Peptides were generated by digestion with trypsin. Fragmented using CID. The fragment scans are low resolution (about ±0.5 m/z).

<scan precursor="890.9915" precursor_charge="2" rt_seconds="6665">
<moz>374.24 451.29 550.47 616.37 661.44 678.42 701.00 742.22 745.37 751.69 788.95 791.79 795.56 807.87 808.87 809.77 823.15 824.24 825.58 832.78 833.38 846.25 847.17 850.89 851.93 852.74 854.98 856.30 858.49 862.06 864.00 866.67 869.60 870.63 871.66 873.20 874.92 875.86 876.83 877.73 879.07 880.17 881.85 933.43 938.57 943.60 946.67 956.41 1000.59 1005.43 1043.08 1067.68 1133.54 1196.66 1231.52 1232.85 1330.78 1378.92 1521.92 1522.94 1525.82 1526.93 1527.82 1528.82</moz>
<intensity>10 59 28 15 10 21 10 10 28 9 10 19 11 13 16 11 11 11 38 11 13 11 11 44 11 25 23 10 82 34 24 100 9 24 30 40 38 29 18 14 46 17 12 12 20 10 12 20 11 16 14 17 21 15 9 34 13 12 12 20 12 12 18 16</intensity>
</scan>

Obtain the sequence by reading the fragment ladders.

The precursor is at m/z 890.9915, its charge is 2+, and its neutral mass is 1779.968 Da.

y series | from C-terminus | start H2O + H+ (19.018):
y1 451.29: +432.27 = K(+304.21)
y2 550.47: +99.18 = V
y3 678.42: +127.95 = Q
y4 825.58: +147.16 = F
y5 938.57: +112.99 = L/I
y6 1067.68: +129.11 = E
y7 1196.66: +128.98 = E
The gap from the last y ion to the whole peptide (MH+) is 584.32, which corresponds to a gap (residues unknown)

Here is the b series, read from the N-terminus and starting from a proton (1.007):
b 956.41: +955.40 = a gap (residues unknown)
b 1231.52: +275.11 = perhaps C(+57.02) + D, or F + Q, or M(+15.99) + Q (order unknown)
b 1330.78: +99.26 = V
Last b -> MH+ - H2O (whole peptide): 432.19 = K(+304.21)

What the steps support is (584.32 Da)EELFQVK[TMTpro]; they leave the rest open. Mass does not tell L from I, so L stands for either.

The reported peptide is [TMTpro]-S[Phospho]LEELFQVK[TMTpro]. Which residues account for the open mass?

- [TMTpro]-S[Phospho]L: calculated 584.290, observed 584.32
Its calculated mass is 1779.967 Da, and the precursor gives 1779.968.

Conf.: 0.99
Ion assignments: 451.29 (y(1)), 550.47 (y(2)), 678.42 (y(3)), 825.58 (y(4)), 938.57 (y(5)), 1067.68 (y(6)), 1196.66 (y(7)), 956.41 (b(5)), 1231.52 (b(7)), 1330.78 (b(8)), 661.44 (y(3)-NH3), 616.37 (b(3)-H3PO4), 745.37 (b(4)-H3PO4), 858.49 (b(5)-H3PO4), 1005.43 (b(6)-H3PO4), 1133.54 (b(7)-H3PO4), 881.85 (precursor-H2O++)